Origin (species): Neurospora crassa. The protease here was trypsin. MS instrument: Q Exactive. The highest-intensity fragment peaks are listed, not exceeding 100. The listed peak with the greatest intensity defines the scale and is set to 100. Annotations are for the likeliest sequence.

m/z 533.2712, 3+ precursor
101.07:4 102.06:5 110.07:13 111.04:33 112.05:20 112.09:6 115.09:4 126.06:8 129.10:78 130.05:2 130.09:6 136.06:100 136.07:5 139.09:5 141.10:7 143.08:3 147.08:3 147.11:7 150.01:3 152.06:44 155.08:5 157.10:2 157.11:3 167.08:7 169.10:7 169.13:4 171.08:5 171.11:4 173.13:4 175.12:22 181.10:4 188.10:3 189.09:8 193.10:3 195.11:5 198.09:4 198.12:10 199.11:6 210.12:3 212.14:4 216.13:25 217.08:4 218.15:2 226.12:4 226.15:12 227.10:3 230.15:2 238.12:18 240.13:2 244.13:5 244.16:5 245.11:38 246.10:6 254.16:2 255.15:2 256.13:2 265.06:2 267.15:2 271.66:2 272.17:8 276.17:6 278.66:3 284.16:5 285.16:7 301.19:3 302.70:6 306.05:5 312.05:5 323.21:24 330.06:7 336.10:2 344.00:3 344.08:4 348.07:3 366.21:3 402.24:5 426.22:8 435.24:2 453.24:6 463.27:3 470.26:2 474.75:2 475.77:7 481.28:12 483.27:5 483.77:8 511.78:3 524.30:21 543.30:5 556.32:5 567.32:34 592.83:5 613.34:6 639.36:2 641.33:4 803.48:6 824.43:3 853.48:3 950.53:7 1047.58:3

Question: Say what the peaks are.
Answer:
y2+ +PE	245.11
y4+ +PK	470.26
y5+ +P	567.32
y5++	284.16
y8+ +GTK	853.48
y9+ +P	950.53
y9++	475.77
y10+ +P	1047.58
y10++	524.30
b2+ +SK	216.13
y1-H2O+	130.05
y2-H2O+	227.10
b2-H2O+	198.12
b2-NH3+	199.11
b3-H3PO4+	285.16
b3-H3PO4++	143.08
b5-H3PO4+	453.24
int PGT-H2O	238.12
int PGT	256.13
int KPP	323.21
int S[Phospho]PA	336.10
int PPGTK	481.28
E immonium	102.06

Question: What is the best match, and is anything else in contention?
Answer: SKS[Phospho]PAPPGTKPPKPE [0.98]

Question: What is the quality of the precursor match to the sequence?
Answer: Since the calculated m/z is 533.2710, the error works out to +0.3 ppm.